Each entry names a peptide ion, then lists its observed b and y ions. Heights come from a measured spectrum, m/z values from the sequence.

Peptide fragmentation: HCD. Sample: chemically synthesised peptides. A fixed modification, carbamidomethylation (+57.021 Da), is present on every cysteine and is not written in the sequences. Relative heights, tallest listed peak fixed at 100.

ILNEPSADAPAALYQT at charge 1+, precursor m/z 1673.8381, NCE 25
763.398; 100 y7+
1204.584; 68 y12+
1263.658; 59 b13+
1150.574; 40 b12+
1426.721; 38 b14+
1554.780; 35 b15+
834.436; 34 y8+
911.447; 34 b9+
1079.537; 18 b11+
1447.670; 13 y14+
1333.627; 11 y13+
949.463; 9 y9+
840.410; 8 b8+
1020.500; 8 y10+
725.383; 4 b7+
1008.500; 3 b10+
411.187; 2 y3+
595.309; 1 y5+
1107.532; 1 y11+

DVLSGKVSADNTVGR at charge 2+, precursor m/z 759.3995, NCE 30
819.396; 100 y8+
918.464; 75 y9+
652.352; 56 y13++
595.810; 55 y12++
215.103; 51 b2+
1190.612; 44 y12+
546.299; 30 y5+
1103.580; 30 y11+
699.404; 24 b7+
328.187; 21 b3+
701.886; 18 y14++
732.363; 18 y7+
1046.559; 18 y10+
232.140; 15 y2+
523.783; 15 y10++
415.219; 13 b4+
552.294; 13 y11++
661.326; 11 y6+
1303.696; 11 y13+
972.500; 10 b10+
600.335; 8 b6+

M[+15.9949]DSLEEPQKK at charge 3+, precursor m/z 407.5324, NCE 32
500.319; 100 y4+
250.663; 54 y4++
275.208; 35 y2+
147.113; 29 y1+
263.070; 24 b2+
758.404; 21 y6+
629.362; 15 y5+
350.102; 13 b3+
436.248; 12 y7++
403.266; 10 y3+
479.764; 8 y8++
379.706; 6 y6++
592.228; 6 b5+
463.186; 5 b4+

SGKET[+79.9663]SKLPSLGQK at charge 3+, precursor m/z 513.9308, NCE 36
629.362; 100 y6+
532.309; 27 y5+
315.184; 25 y6++
147.113; 20 y1+
332.193; 20 y3+
445.277; 16 y4+
742.446; 15 y7+
402.198; 10 b4+
275.171; 6 y2+
273.156; 5 b3+
798.339; 5 b7+
145.061; 4 b2+
698.366; 3 y12++
957.573; 2 y9+